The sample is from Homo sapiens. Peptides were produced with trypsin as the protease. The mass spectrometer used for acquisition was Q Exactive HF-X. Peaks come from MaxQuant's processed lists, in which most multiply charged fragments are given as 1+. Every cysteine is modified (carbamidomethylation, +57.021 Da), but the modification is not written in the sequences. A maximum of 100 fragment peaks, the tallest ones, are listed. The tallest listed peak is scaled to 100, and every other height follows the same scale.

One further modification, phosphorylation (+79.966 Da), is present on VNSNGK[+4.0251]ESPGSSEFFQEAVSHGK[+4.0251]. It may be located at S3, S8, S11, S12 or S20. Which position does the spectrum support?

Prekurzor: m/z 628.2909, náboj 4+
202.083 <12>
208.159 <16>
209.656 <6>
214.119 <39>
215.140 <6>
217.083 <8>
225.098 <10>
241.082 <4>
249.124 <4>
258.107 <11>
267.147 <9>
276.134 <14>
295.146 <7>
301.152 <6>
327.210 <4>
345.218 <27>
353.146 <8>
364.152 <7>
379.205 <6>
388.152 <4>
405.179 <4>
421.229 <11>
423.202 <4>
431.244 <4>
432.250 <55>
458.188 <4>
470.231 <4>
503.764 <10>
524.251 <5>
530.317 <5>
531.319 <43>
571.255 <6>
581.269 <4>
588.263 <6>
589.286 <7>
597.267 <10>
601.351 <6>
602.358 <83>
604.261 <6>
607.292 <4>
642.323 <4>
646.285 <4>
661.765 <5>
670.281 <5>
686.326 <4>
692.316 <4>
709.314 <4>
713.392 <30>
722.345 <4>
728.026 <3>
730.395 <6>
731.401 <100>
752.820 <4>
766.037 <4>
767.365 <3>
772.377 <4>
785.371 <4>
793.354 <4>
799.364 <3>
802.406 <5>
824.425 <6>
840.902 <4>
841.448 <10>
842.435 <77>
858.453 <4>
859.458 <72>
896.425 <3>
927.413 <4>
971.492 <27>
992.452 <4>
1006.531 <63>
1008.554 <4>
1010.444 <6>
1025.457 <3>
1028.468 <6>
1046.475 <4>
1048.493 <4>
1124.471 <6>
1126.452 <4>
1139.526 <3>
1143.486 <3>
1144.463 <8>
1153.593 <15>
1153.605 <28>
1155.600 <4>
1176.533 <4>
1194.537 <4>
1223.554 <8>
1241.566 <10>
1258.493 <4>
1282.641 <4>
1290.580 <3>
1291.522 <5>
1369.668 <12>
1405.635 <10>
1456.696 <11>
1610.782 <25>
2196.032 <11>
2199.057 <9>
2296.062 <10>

The site is S8, and the peptide is written VNSNGK[+4.0251]ES[+79.9663]PGSSEFFQEAVSHGK[+4.0251]. Looking at y13 at 1456.696 and y15 at 1610.782, the match is with S8, not with S11. Checked against y12 at 1369.668, y13 at 1456.696 and y15 at 1610.782: S8 fits, no fit for S12. Putting the modification on S8 matches b3 at 301.152 and y19(2+) at 1048.493; putting it on S3 does not.

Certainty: 98%
Labelled peaks: 731.401 = y7; 602.358 = y6; 842.435 = y8-17; 859.458 = y8; 1006.531 = y9; 432.250 = y4; 531.319 = y5; 214.119 = b2; 713.392 = y7-18; 345.218 = y3; 1610.782 = y15; 208.159 = y2; 1153.593 = y10; 276.134 = internal FQ; 202.083 = internal NS; 1369.668 = y12; 421.229 = y8-18(2+); 258.107 = internal QE; 1456.696 = y13; 225.098 = internal SH; 503.764 = y9(2+); 841.448 = y8-18; 267.147 = internal FF-28; 2199.057 = y21-98; 217.083 = internal SE; 364.152 = internal SEF; 295.146 = internal FF; 1124.471 = b11-17; 301.152 = b3; 571.255 = b11(2+); 670.281 = b13-18(2+); 802.406 = b8-98; 1282.641 = y11; 1048.493 = y19(2+); 752.820 = b14(2+); 423.202 = internal FFQ; 327.210 = y3-18; 405.179 = internal FQE; 458.188 = internal PGSSE; 1143.486 = b21-17(2+)